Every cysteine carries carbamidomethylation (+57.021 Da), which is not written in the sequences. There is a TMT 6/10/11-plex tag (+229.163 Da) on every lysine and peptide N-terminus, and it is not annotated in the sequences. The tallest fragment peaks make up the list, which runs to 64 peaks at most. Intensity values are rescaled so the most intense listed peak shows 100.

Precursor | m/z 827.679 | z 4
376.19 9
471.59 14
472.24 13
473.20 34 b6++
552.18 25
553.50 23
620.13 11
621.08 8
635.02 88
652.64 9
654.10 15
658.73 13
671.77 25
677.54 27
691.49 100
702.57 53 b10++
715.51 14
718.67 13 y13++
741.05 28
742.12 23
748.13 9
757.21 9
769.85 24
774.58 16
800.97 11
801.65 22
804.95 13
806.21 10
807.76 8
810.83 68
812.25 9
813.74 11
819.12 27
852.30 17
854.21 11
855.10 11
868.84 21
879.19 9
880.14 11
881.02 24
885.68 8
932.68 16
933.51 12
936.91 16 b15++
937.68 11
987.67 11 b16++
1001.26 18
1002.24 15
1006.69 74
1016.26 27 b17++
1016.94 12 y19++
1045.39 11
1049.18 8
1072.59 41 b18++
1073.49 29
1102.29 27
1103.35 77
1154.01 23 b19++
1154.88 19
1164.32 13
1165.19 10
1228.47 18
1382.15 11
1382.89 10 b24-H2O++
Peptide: FTTIRPNESQPSDGITGLYFLSGAVHDR (confidence 0.99)
Modified residues: only the fixed ones; Calculated monoisotopic mass: 3306.6836 Da; Intensity explained: 17%; Taxon: Mus musculus; Observed mass: 3306.687 Da; Residues whose order the peaks leave open: F1-P6, N7-S9, P11-I15, F20-R28

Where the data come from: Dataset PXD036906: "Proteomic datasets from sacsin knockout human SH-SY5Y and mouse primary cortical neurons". Taxon: Mus musculus. The digesting enzyme was trypsin. Fragmented by CID. Low-resolution MS/MS; allow 0.5 m/z on fragment masses.